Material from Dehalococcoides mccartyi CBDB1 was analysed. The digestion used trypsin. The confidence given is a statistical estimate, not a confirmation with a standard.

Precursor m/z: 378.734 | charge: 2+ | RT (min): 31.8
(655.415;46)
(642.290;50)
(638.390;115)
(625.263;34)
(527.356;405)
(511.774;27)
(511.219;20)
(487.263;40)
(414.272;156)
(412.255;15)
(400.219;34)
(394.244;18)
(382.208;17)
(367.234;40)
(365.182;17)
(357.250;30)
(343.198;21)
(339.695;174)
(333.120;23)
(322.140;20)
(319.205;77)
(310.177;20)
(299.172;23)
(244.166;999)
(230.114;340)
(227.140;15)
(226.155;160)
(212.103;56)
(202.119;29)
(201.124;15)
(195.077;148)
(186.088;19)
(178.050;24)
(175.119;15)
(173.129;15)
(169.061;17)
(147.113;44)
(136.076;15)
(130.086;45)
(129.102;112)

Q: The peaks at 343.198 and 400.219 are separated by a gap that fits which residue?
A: Spacing 57.021 -> glycine (G), residue mass 57.021.

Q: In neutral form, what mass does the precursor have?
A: (m/z − 1.00728) × 2 = 755.453 Da.

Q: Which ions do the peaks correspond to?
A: 244.166 = y2, 527.356 = y5, 230.114 = b2, 226.155 = y2-H2O, 414.272 = y4, 638.390 = y6-NH3, 129.102 = y1-H2O, 212.103 = b2-H2O, 655.415 = y6, 130.086 = y1-NH3, 147.113 = y1, 400.219 = b4, 357.250 = y3, 202.119 = a2, 299.172 = internal QLG, 343.198 = b3, 382.208 = b4-H2O, 227.140 = y2-NH3, 412.255 = internal QLGI

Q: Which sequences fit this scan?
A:
1) TQLGIPK [very high]

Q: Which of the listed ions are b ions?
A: b2, b3 and b4.

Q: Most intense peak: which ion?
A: Ion: y2. m/z: 244.166. Corresponds to the last 2 residues (PK), charge 1+.